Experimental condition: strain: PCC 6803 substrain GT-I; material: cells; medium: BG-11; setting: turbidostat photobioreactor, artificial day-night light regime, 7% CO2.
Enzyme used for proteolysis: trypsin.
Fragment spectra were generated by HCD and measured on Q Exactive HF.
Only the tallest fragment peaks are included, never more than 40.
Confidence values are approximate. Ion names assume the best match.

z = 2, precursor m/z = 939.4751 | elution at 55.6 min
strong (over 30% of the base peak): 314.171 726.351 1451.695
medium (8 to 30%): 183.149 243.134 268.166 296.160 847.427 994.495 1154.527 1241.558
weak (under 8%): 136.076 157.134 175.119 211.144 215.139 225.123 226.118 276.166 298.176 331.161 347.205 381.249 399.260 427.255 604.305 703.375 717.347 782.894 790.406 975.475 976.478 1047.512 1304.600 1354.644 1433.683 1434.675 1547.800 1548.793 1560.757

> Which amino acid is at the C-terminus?
R, arginine.

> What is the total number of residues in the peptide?
It contains 17 residues.

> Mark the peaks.
m/z 175.119: y1
m/z 183.149: internal-IP-CO
m/z 211.144: internal-IP
m/z 215.139: a2
m/z 225.123: b2-H2O
m/z 243.134: b2
m/z 276.166: y2
m/z 296.160: b3-H2O
m/z 298.176: internal-PLS
m/z 314.171: b3
m/z 347.205: y3
m/z 399.260: a4
m/z 427.255: b4
m/z 604.305: y5
m/z 703.375: y6
m/z 717.347: y13-H2O++
m/z 726.351: y13++
m/z 782.894: y14++
m/z 790.406: y7
m/z 847.427: y8
m/z 976.478: y9-H2O
m/z 994.495: y9
m/z 1154.527: y10
m/z 1241.558: y11
m/z 1354.644: y12
m/z 1433.683: y13-H2O
m/z 1434.675: y13-NH3
m/z 1451.695: y13

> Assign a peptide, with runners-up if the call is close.
ELAIPLSC[+57.0215]FGSVQEATR (almost certain)

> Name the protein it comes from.
dTDP-4-dehydrorhamnose reductase (rfbD, P72621), residues 4 to 20.

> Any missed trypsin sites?
No.